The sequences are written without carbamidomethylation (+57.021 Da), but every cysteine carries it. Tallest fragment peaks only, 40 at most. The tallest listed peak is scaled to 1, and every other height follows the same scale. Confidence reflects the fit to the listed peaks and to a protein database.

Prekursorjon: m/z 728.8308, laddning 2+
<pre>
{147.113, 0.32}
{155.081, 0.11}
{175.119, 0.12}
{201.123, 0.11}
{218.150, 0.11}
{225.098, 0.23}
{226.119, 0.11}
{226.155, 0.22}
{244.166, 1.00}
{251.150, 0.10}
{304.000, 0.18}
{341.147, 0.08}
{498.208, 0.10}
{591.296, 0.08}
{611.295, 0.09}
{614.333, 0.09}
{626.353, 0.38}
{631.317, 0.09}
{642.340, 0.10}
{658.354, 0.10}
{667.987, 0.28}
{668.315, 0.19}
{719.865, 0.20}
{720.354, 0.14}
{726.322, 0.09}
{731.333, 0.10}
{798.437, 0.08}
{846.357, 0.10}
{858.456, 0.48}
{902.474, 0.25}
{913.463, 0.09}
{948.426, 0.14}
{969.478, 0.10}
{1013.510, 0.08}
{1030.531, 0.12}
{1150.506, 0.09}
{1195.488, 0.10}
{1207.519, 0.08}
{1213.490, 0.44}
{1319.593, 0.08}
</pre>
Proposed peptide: HSICIN(deam)GEWDPK, probability 0.99
Modified residues: deamidation on N6
Elemental formula: C63H93N17O21S
Calculated monoisotopic mass: 1455.6453 Da
Share of listed intensity explained: 41%
Bonds covered: 7 of 11
Protein's organism: Bos taurus
Identified fragments: 147.113: y1+, 244.166: y2+, 731.333: y6+, 846.357: y7+, 1319.593: y11+, 225.098: b2+, 498.208: b4+, 611.295: b5+, 726.322: b6+, 1213.490: b10+, 226.155: y2-H2O+, 1195.488: b10-H2O+

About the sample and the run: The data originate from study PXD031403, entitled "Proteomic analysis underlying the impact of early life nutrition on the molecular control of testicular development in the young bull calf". The analysed material came from Bos taurus. Sample details: material: testes parenchyma. Enzyme used for proteolysis: trypsin. MS/MS on Q Exactive, fragmentation by HCD.